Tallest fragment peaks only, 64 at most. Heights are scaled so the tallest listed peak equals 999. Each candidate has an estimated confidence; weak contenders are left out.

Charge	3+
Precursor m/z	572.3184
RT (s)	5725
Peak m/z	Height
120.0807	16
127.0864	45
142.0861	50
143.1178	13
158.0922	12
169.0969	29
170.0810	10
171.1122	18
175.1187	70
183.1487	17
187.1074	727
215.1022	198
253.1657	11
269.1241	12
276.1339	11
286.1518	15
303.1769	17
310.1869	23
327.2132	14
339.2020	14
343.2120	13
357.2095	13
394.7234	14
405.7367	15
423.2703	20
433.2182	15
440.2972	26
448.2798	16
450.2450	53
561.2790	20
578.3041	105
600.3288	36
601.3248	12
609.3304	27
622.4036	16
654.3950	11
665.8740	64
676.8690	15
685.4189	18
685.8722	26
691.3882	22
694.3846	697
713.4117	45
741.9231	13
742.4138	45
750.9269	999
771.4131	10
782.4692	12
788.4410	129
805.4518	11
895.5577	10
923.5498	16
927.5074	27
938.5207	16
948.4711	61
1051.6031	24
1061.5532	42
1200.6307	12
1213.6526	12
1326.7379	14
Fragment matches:
175.12,y1 +R
303.18,y2 +Q
450.25,y3 +F
578.30,y4 +Q
691.39,y5 +L
788.44,y6 +P
394.72,y6++
948.47,y7 +C[Carbamidomethyl]
1061.55,y8 +I
609.33,y9++ +R
665.87,y10++ +L
694.38,y11++ +G
750.93,y12++ +I
215.10,b2 +DV
654.40,b6
927.51,b8 +IC[Carbamidomethyl]
158.09,y1-NH3
286.15,y2-NH3
433.22,y3-NH3
561.28,y4-NH3
771.41,y6-NH3
1200.63,y9-NH3
685.87,y11-NH3++
742.41,y12-NH3++
187.11,a2
143.12,int(IG-CO)
171.11,int(IG)
276.13,int(QF)
327.21,int(GLR)
339.20,int(PLQ)
440.30,int(IGLR)
120.08,imm(F)
First choice: DVIGLRIC[Carbamidomethyl]PLQFQR - confident, 99%
Formula: C76H127N23O20S
Monoisotopic mass: 1713.9348 Da
Intensity explained: 87%
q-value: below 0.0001
Protein match: Coatomer subunit alpha (LOC113495443, A0A7E5VNQ1)
Residues the ladder does not order: D1-V2

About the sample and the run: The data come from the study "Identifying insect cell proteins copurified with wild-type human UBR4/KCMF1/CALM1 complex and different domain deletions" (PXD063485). The origin of the sample is Trichoplusia ni. Sample details: strain: High Five cells; material: purified recombinant human UBR4/KCMF1/CALM1 complex with copurified insect proteins; extract: HisTrap affinity and size-exclusion purification. The enzyme used for digestion was trypsin. Fragmentation: HCD; instrument: Orbitrap Exploris 480.